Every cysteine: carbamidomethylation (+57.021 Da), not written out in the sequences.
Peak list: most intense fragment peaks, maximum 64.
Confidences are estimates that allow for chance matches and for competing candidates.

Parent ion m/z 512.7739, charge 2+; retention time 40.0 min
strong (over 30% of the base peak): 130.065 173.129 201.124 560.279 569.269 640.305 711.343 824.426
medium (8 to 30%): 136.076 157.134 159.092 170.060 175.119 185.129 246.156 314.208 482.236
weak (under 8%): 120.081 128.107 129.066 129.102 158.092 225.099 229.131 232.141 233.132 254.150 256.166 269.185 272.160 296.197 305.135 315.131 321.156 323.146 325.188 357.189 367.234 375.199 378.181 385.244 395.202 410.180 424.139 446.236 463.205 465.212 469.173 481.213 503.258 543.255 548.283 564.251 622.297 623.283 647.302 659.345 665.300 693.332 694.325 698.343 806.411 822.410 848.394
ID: SILAASSGYR
Confidence in the match: 99%
PTMs: none | Elemental formula: C44H73N13O15 | Monoisotopic mass: 1023.5349 Da | Explained intensity: 74% | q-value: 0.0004 | Stretches of unproven order: S1-I2, G8-Y9
Assignments: 175.119 (y1), 395.202 (y3), 482.236 (y4), 569.269 (y5), 640.305 (y6), 711.343 (y7), 824.426 (y8), 201.124 (b2), 314.208 (b3), 385.244 (b4), 158.092 (y1-NH3), 321.156 (y2-NH3), 378.181 (y3-NH3), 465.212 (y4-NH3), 622.297 (y6-H2O), 623.283 (y6-NH3), 693.332 (y7-H2O), 806.411 (y8-H2O), 296.197 (b3-H2O), 367.234 (b4-H2O), 173.129 (a2), 157.134 (int. LA-CO), 185.129 (int. LA), 256.166 (int. LAA), 136.076 (imm Y)

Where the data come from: Protease: trypsin. Spectra were recorded on Q Exactive using HCD fragmentation.